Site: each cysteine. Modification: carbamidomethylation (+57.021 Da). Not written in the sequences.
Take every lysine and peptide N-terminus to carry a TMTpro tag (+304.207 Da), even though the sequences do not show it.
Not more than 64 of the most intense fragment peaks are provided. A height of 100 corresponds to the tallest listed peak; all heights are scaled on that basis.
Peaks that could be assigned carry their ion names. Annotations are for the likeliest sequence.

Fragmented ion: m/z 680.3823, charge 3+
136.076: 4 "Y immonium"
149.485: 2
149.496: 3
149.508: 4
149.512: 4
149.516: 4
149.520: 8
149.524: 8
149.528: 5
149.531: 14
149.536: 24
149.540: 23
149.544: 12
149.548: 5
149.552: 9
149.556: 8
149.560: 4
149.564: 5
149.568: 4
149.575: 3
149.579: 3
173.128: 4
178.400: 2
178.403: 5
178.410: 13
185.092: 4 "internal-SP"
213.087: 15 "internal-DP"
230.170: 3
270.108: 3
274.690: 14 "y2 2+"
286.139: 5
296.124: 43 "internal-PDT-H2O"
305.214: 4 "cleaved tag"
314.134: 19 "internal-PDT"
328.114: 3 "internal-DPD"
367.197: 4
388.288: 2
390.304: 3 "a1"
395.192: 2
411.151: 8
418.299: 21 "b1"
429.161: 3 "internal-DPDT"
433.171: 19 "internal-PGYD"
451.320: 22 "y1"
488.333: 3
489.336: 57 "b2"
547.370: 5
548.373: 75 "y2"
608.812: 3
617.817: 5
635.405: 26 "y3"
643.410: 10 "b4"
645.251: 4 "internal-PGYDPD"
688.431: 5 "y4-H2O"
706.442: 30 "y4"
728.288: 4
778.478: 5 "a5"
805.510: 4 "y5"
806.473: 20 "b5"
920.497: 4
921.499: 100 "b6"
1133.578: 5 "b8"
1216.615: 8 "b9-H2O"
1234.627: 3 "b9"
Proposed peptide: LAPGYDPDTVASPK (prob. 99%)
Elemental formula: C80[13C]14H149N17[15N]4O28 | Calculated mass: 2038.1232 Da | Bond coverage: 11 of 13 | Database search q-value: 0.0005 | From protein: E3 ubiquitin-protein ligase HECTD1 (HECTD1, Q9ULT8) | Residues: 1334-1347

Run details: Taxon: Homo sapiens. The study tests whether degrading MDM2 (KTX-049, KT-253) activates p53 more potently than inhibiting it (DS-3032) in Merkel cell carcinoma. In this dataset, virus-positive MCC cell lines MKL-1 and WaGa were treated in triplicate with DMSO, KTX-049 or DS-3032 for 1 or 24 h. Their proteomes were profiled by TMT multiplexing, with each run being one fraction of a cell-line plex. The enzyme used for digestion was trypsin. Spectra were acquired by HCD fragmentation; the instrument was Orbitrap Fusion Lumos.